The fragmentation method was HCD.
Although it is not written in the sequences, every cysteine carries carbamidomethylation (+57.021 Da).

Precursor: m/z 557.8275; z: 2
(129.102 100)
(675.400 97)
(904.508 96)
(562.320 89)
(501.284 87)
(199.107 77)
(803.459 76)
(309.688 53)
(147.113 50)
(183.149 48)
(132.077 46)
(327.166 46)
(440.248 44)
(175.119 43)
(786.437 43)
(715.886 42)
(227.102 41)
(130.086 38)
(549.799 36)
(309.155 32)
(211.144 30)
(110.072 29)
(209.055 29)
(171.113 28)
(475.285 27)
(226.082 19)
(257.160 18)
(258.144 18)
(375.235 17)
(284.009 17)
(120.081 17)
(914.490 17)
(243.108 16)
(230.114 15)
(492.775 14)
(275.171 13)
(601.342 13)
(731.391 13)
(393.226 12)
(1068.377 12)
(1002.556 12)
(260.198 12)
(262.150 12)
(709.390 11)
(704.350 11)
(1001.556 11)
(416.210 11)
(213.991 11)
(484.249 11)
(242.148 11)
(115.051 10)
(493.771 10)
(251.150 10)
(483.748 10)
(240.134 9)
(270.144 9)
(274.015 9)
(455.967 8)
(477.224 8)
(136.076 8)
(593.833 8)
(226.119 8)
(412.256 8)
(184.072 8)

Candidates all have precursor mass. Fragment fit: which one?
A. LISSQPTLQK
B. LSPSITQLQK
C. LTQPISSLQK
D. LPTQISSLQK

Final answer: D, LPTQISSLQK.

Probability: 0.99
What each peak is:
147.113: y1
275.171: y2
475.285: y4
562.320: y5
675.400: y6
803.459: y7
904.508: y8
1001.556: y9
501.284: y9 2+
211.144: b2
440.248: b4
129.102: y1-H2O
130.086: y1-NH3
257.160: y2-H2O
258.144: y2-NH3
786.437: y7-NH3
393.226: y7-H2O 2+
492.775: y9-NH3 2+
709.390: b7-H2O
183.149: a2
412.256: a4
171.113: internal PT-CO
199.107: internal PT
230.114: internal TQ
242.148: internal QI
309.155: internal PTQ-H2O
327.166: internal PTQ
416.210: internal QISS
1002.556: y9 isotope